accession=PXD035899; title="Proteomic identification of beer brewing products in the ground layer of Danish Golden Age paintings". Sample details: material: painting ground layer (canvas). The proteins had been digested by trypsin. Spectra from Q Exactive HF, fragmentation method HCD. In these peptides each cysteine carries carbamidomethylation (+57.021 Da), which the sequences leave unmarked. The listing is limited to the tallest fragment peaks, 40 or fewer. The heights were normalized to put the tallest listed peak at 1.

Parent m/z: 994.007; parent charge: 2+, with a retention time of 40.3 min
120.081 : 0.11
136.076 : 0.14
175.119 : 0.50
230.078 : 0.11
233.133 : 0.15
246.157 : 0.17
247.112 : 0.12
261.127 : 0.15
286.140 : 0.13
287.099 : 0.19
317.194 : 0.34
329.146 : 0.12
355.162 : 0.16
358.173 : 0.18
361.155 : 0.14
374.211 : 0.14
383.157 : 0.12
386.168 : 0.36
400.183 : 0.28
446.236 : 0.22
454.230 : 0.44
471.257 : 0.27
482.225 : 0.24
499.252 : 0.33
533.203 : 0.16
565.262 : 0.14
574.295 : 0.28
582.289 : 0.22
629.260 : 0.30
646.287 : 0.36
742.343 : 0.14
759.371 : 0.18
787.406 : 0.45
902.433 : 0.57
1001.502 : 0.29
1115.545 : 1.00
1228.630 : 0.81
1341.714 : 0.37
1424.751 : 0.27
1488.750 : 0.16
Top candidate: IGDNVM[Oxidation]IINVDNVQEAAR, probability 0.99
Chemical formula: C82H139N25O30S
Share of listed intensity explained: 88%
Cleavages seen: 14 of 17
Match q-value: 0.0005
Measured neutral mass: 1985.999 Da
Interpreted peaks:
120.081 : 0.11 (none)
136.076 : 0.14 (none)
175.119 : 0.50 (y1)
230.078 : 0.11 (internal DN)
233.133 : 0.15 (internal M[Oxidation]I-CO)
246.157 : 0.17 (y2)
247.112 : 0.12 (internal VM[Oxidation])
261.127 : 0.15 (internal M[Oxidation]I)
286.140 : 0.13 (b3)
287.099 : 0.19 (internal GDN)
317.194 : 0.34 (y3)
329.146 : 0.12 (internal DNV)
355.162 : 0.16 (none)
358.173 : 0.18 (none)
361.155 : 0.14 (internal NVM[Oxidation])
374.211 : 0.14 (internal M[Oxidation]II)
383.157 : 0.12 (b4-NH3)
386.168 : 0.36 (internal GDNV)
400.183 : 0.28 (b4)
446.236 : 0.22 (y4)
454.230 : 0.44 (none)
471.257 : 0.27 (a5)
482.225 : 0.24 (b5-NH3)
499.252 : 0.33 (b5)
533.203 : 0.16 (none)
565.262 : 0.14 (none)
574.295 : 0.28 (y5)
582.289 : 0.22 (b6-CH4SO)
629.260 : 0.30 (b6-NH3)
646.287 : 0.36 (b6)
742.343 : 0.14 (b7-NH3)
759.371 : 0.18 (b7)
787.406 : 0.45 (y7)
902.433 : 0.57 (y8)
1001.502 : 0.29 (y9)
1115.545 : 1.00 (y10)
1228.630 : 0.81 (y11)
1341.714 : 0.37 (y12)
1424.751 : 0.27 (y13-CH4SO)
1488.750 : 0.16 (y13)